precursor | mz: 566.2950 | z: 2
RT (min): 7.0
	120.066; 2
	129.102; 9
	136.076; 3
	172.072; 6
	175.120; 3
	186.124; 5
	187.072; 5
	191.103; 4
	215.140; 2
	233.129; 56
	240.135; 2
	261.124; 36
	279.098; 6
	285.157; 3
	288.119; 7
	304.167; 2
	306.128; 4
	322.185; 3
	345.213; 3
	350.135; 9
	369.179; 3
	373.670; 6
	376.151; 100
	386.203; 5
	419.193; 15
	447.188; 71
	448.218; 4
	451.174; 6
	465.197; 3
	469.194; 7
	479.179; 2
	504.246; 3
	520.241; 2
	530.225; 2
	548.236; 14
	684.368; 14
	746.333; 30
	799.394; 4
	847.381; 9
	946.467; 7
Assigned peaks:
345.213  y3 +PTK
684.368  y6 +PQN
799.394  y7 +D
946.467  y8 +F
186.124  b2 +GK
448.218  b4 +FD
129.102  y1-H2O
285.157  y5-H2O++
Proposed peptide: GKFDPQNPTK
How sure: 70%
Could also be: none of these - 30%

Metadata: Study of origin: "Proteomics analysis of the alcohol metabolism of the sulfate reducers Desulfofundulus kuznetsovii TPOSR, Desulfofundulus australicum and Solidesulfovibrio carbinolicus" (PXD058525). Sample details: organism: Desulfofundulus kuznetsovii; strain: TPOSR; material: cells; genotype: wild type; treatment: electron donor: butanol; dose: 5 mM; medium: sulfate basal medium with cobalt and vitamin B12; time: mid-exponential phase; setting: 55 °C. Proteins were digested with trypsin. The mass spectrometer used was Orbitrap Exploris 480, with HCD as the fragmentation method.